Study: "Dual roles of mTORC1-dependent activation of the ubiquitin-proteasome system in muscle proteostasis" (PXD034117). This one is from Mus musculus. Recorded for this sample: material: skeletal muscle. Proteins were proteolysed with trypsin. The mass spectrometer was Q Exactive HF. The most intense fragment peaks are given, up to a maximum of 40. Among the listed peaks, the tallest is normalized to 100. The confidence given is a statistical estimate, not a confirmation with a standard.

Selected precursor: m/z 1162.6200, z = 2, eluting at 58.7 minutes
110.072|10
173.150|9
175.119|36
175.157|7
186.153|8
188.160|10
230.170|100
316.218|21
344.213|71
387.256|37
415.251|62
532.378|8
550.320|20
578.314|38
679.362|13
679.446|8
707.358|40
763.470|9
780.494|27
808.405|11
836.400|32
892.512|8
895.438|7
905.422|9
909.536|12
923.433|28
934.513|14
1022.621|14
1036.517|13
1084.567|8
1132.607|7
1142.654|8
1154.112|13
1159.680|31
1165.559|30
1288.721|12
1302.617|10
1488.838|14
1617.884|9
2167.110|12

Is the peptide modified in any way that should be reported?
Yes, the peptide carries a TMT 6/10/11-plex tag on the N-terminus and a TMT 6/10/11-plex tag on K14.

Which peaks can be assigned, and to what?
175.12 (y1 +R), 532.38 (y2 +K[TMT6plex]), 679.45 (y3 +F), 780.49 (y4 +T), 909.54 (y5 +E), 1022.62 (y6 +L), 1159.68 (y7 +H), 1288.72 (y8 +E), 1488.84 (y10 +SL), 1617.88 (y11 +E), 344.21 (b1 +[TMT6plex]-N), 415.25 (b2 +A), 578.31 (b3 +Y), 707.36 (b4 +E), 836.40 (b5 +E), 923.43 (b6 +S), 1036.52 (b7 +L), 1165.56 (b8 +E), 1302.62 (b9 +H), 763.47 (y4-NH3), 892.51 (y5-NH3), 1142.65 (y7-NH3), 905.42 (b6-H2O), 316.22 (a1), 387.26 (a2), 550.32 (a3), 679.36 (a4), 808.41 (a5), 895.44 (a6), 1154.11 (prec-NH3(2+)), 110.07 (Imm-H), 230.17 (tag ion)

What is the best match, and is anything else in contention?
{"[TMT6plex]-NAYEESLEHLETFK[TMT6plex]R": "near certain, 99%"}

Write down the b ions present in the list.
b1, b2, b3, b4, b5, b6, b7, b8 and b9.

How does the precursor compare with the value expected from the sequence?
Calc. m/z 1162.6180, error +1.7 ppm.